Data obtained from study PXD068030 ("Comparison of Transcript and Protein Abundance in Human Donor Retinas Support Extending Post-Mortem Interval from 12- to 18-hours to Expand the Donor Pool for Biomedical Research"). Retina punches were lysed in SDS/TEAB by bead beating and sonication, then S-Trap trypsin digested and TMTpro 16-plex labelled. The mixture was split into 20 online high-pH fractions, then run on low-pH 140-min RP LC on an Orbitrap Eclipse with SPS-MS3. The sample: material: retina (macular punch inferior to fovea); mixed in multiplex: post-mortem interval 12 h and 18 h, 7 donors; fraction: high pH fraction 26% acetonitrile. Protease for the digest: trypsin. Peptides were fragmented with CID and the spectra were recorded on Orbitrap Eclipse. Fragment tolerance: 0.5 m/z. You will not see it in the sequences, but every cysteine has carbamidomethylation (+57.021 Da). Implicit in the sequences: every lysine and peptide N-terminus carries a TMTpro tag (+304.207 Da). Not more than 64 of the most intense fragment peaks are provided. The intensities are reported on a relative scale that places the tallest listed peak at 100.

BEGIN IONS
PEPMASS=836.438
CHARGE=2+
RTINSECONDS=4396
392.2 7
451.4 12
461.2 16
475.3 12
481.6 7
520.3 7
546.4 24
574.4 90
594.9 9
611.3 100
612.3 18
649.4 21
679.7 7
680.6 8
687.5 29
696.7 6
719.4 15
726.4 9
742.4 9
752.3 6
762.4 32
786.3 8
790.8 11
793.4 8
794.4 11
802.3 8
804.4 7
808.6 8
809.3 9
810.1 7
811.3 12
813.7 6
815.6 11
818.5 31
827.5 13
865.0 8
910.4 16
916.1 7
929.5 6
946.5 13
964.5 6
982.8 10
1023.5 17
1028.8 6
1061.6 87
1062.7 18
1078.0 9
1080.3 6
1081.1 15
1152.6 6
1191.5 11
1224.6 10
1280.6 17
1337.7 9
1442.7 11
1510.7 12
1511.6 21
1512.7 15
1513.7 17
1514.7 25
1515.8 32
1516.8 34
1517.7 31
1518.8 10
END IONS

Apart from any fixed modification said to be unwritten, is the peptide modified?
No.

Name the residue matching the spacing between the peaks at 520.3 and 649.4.
The residue matching the gap of 129.1 is glutamate (E), residue mass 129.0.

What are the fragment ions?
y4: 611.3
y5 +D: 726.4
y7 +AL: 910.4
y8 +L: 1023.5
y9 +E: 1152.6
y11 +GA: 1280.6
b1 +S: 392.2
b3 +GA: 520.3
b4 +E: 649.4
b5 +L: 762.4
b7 +AL: 946.5
b8 +D: 1061.6
b9 +Y: 1224.6
b10 +L: 1337.7
b7-NH3: 929.5
precursor-H2O²⁺: 827.5
y4 iso1: 612.3
b8 iso1: 1062.7

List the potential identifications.
- SGAELALDYLCR (almost certain)

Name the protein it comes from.
Protein cholesin (CHLSN, Q9BRJ6), residues 97 to 108.